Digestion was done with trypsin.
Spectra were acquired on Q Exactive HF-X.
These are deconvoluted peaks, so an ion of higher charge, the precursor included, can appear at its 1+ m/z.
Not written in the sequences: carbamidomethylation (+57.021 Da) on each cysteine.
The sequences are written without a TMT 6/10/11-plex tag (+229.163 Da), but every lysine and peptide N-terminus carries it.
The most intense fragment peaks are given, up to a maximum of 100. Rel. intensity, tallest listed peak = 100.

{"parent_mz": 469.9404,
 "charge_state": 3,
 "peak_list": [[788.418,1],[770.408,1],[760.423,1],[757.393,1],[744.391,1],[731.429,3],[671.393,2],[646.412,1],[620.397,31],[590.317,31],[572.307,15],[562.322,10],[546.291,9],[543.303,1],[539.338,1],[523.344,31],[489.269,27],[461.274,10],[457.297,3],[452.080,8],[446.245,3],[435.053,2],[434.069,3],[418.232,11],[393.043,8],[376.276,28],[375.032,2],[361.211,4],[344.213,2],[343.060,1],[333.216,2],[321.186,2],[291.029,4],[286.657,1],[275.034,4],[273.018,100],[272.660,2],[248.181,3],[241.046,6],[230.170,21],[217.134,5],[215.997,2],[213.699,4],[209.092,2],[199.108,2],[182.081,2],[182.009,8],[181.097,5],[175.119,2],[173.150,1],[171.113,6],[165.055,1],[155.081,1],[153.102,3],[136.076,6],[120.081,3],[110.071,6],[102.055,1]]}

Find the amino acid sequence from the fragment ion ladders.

For precursor m/z 469.9404 and charge 3+: neutral mass 1406.799 Da.

y ladder as read from the C-terminus, with water plus a proton (19.018) as the base:
y1 376.276: +357.258 = K(+229.16)
y2 523.344: +147.068 = F
y3 620.397: +97.053 = P
Gap from the last y ion to MH+: 787.41 = residues not identified by this step

b series, N-terminal end first, starting from the mass of a proton (1.007):
b1 361.211: +360.204 = M with the terminal +229.16
b2 418.232: +57.021 = G
b3 489.269: +71.037 = A
b4 590.317: +101.048 = T
b6 788.418: +198.101 = maybe P + T; order not shown
Subtracting water and the last b ion from MH+: 601.38 = residues not identified by this step

From these steps alone: MGAT{198.101}PFK.

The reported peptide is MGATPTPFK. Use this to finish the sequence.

198.101 = PT (calculated 198.100)
Whole peptide: calculated 1406.800 Da, measured 1406.799.

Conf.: secure, 99%
Fragment assignments: imm F (120.081); internal-TP-CO (171.113); internal-TP-H2O (181.097); internal-TP (199.108); tag ion (230.170); a1 (333.216); b1 (361.211); y1 (376.276); b2 (418.232); a3 (461.274); b3 (489.269); y2 (523.344); a4 (562.322); b4-H2O (572.307); b4 (590.317); y3 (620.397); a6 (760.423); b6-H2O (770.408); b6 (788.418)